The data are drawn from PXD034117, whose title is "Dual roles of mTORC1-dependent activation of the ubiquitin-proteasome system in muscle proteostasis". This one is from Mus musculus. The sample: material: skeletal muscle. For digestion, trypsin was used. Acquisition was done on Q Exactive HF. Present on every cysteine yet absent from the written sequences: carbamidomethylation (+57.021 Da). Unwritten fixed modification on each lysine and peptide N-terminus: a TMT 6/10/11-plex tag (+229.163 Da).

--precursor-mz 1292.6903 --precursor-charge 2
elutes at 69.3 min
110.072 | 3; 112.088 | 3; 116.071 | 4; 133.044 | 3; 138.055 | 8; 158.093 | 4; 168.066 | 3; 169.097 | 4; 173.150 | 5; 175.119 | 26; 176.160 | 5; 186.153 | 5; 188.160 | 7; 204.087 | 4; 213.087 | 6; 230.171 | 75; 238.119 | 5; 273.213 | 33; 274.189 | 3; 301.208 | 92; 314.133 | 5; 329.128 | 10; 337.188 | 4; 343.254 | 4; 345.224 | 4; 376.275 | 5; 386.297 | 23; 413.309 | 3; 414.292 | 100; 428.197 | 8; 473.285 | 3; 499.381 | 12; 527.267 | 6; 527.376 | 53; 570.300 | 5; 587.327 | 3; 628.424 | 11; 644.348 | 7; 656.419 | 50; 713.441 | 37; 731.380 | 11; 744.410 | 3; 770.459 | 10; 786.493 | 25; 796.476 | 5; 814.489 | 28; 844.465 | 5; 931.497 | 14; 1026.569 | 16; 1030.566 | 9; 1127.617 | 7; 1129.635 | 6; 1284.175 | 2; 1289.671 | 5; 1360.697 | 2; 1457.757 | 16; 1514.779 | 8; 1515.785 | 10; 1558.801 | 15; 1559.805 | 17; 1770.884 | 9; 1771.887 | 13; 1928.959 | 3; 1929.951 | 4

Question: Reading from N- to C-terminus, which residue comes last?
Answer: R, that is, arginine.

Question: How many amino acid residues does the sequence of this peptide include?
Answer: 23 amino acid residues.

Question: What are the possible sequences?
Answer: {"ALLEGTPDTPACVVSLSGNQAVR": "confident, 99%"}

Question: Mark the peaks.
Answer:
m/z 175.119: y1
m/z 274.189: y2
m/z 345.224: y3
m/z 473.285: y4
m/z 587.327: y5
m/z 644.348: y6
m/z 731.380: y7
m/z 844.465: y8
m/z 931.497: y9
m/z 1030.566: y10
m/z 1129.635: y11
m/z 1289.671: y12
m/z 1360.697: y13
m/z 1457.757: y14
m/z 1558.801: y15
m/z 1770.884: y17
m/z 1928.959: y19
m/z 301.208: b1
m/z 414.292: b2
m/z 527.376: b3
m/z 656.419: b4
m/z 713.441: b5
m/z 814.489: b6
m/z 1026.569: b8
m/z 1127.617: b9
m/z 158.093: y1-17
m/z 570.300: y5-17
m/z 796.476: b6-18
m/z 273.213: a1
m/z 386.297: a2
m/z 499.381: a3
m/z 628.424: a4
m/z 786.493: a6
m/z 1284.175: precursor-17(2+)
m/z 169.097: internal-PA
m/z 213.087: internal-PD
m/z 314.133: internal-TPD
m/z 329.128: internal-PAC
m/z 428.197: internal-PACV
m/z 527.267: internal-PACVV
m/z 112.088: immonium R-17
m/z 133.044: immonium C(cam)
m/z 230.171: tag ion
m/z 1559.805: y15 M+1
m/z 1771.887: y17 M+1
m/z 1929.951: y19 M+1